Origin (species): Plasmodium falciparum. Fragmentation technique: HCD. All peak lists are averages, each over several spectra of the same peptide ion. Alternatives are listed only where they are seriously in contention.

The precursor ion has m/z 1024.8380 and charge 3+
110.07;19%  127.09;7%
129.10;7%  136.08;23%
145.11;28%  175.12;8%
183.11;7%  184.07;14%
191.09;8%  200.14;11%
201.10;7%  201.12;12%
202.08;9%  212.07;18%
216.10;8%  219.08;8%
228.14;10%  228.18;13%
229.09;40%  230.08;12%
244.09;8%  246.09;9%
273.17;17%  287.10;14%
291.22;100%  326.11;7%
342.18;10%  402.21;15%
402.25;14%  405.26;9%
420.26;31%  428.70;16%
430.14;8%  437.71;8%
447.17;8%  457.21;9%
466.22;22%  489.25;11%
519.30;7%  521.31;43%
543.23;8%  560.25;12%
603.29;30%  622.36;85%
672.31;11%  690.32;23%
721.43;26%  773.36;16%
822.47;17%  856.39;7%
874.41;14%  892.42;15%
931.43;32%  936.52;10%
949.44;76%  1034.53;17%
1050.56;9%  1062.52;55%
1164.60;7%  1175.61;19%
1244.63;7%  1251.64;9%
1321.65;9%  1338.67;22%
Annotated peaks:
291.22,y1 +K(+144.10)
420.26,y2 +E
521.31,y3 +T
622.36,y4 +T
721.43,y5 +V
822.47,y6 +T
936.52,y7 +N
1050.56,y8 +N
1164.60,y9 +N
1251.64,y10 +S
1338.67,y11 +S
273.17,b1 +(+144.10)-Q
402.21,b2 +E
489.25,b3 +S
603.29,b4 +N
690.32,b5 +S
892.42,b7 +TT
949.44,b8 +G
1062.52,b9 +I
1175.61,b10 +I
402.25,y2-18
1321.65,y11-17
672.31,b5-18
773.36,b6-18
874.41,b7-18
931.43,b8-18
1244.63,b11-18
1034.53,a9
183.11,int(IS-18)
184.07,int(SN-18)
191.09,int(SM-28)
200.14,int(NI-28)
201.10,int(NN-28)
201.12,int(IS)
202.08,int(SN)
216.10,int(NT)
219.08,int(SM)
228.14,int(NI)
229.09,int(NN)
246.09,int(MN)
342.18,int(NNI)
447.17,int(SMNN)
145.11,intact tag
ID: (+144.10)-QESNSTTGIISMNNISSNNNTVTTEK(+144.10) (confidence 99%)
Formula: C118[13C]6H210N36[15N]2O50S
Calculated monoisotopic mass: 3071.4921 Da
Share of listed intensity explained: 79%
Residues the ladder does not order: S11-I15